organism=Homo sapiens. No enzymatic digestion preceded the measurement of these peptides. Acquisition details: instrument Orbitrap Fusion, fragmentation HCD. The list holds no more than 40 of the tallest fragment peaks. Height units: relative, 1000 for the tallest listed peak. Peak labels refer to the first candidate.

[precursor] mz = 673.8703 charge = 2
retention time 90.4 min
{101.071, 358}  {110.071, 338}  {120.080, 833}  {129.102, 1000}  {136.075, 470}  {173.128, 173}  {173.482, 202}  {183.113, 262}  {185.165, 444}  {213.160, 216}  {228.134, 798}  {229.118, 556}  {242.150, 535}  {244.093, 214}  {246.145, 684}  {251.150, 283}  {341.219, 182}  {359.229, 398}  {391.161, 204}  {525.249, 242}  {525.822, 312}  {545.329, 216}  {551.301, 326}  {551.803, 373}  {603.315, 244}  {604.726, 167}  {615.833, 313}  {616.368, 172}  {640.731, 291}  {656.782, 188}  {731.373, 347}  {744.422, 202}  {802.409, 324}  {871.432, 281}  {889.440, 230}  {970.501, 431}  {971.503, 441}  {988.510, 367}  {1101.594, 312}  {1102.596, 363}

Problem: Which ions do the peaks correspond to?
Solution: 246.145 -> y2+ +QV | 359.229 -> y3+ +L | 545.329 -> y5+ +SV | 616.368 -> y6+ +A | 744.422 -> y7+ +Q | 213.160 -> b2+ +VI | 341.219 -> b3+ +Q | 603.315 -> b5+ +DF | 731.373 -> b6+ +Q | 802.409 -> b7+ +A | 889.440 -> b8+ +S | 988.510 -> b9+ +V | 1101.594 -> b10+ +L | 228.134 -> y2-H2O+ | 229.118 -> y2-NH3+ | 871.432 -> b8-H2O+ | 970.501 -> b9-H2O+ | 185.165 -> a2+ | 242.150 -> internal IQ | 244.093 -> internal QD | 391.161 -> internal QDF | 101.071 -> imm(Q) | 120.080 -> imm(F) | 971.503 -> b9-H2O+ 13C | 1102.596 -> b10+ 13C

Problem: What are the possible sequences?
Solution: VIQDFQASVLQV
Est. probability: 0.99
Other candidates: none

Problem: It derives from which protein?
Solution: Actin-like protein 6A (ACTL6A, O96019), residues 258 to 269 (other genes whose proteins hold it: 1).

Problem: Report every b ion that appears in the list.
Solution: b2, b3, b5, b6, b7, b8, b9 and b10.